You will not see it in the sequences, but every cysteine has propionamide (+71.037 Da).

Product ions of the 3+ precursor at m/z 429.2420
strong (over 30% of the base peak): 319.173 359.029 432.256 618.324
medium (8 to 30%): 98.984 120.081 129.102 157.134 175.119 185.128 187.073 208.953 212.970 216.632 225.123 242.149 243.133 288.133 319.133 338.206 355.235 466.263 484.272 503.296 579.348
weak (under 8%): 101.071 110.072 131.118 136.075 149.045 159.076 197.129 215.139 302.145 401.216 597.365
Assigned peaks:
mz,ion
319.17,y3
618.32,y6
432.26,y4
242.15,internal LQ
503.30,y5
175.12,y1
484.27,b4
579.35,b5-H2O
243.13,b2
466.26,b4-H2O
355.24,internal LLQ
338.21,b3-H2O
157.13,internal LA-CO
187.07,internal AD
185.13,internal LA
225.12,b2-H2O
216.63,y4++
302.15,y3-NH3
101.07,imm. Q
159.08,internal AD-CO
597.37,b5
215.14,a2
Peptide: ELLQLADALGSR [99%]
PTMs: none | Theoretical neutral mass: 1284.7038 Da | Share of listed intensity explained: 70% | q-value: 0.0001 | Protein's organism: Bos taurus | Measured neutral mass: 1284.704 Da

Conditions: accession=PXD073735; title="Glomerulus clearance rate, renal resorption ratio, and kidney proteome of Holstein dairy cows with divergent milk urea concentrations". organism=Bos taurus. Experimental condition: strain: German Holstein; material: kidney cortex and medulla; medium: total mixed ration, 15% crude protein. The protein sample was treated with trypsin for digestion. Source instrument: Q Exactive HF.